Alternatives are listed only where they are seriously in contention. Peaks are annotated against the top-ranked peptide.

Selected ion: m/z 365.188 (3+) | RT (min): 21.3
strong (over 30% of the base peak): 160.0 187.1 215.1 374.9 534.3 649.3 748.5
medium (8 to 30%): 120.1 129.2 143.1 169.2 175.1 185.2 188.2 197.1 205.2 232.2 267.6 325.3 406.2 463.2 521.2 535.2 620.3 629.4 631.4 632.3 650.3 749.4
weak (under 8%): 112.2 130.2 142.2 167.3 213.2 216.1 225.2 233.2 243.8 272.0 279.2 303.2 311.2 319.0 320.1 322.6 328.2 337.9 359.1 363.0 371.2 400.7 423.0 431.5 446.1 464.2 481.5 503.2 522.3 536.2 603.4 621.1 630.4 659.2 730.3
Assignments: y5 (649.3), y6 (748.5), b2-H2O (215.1), y4 (534.3), y6²⁺ (374.9), y4²⁺ (267.6), y5 M+1 (650.3), a2 (205.2), y3 (463.2), y4 M+1 (535.2), y5²⁺ (325.3), y3²⁺ (232.2), y6 M+1 (749.4), y5-NH3 (632.3), y1-H2O (129.2), b6 (631.4), y2 (303.2), y7²⁺ (431.5), b3-H2O (328.2)
Assignment: MTIVDAC(+57.02)RK (99%)
PTMs: carbamidomethylation on C7
Elemental formula: C44H80N14O14S2
Monoisotopic mass: 1092.5420 Da
Explained intensity: 46%
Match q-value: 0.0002
Measured neutral mass: 1092.542 Da

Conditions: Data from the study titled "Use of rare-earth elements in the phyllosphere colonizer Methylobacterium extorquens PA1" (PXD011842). The sample material stems from Methylorubrum extorquens PA1. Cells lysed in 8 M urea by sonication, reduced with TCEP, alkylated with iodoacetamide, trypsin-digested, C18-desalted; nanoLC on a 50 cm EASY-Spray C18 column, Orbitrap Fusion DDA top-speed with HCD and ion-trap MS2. Sample conditions: strain: PA1; material: bacterial cells. Peptides were generated by digestion with trypsin. The instrument was Orbitrap Fusion, and the fragmentation method was HCD. Fragment masses are of low resolution, good to about 0.5 m/z.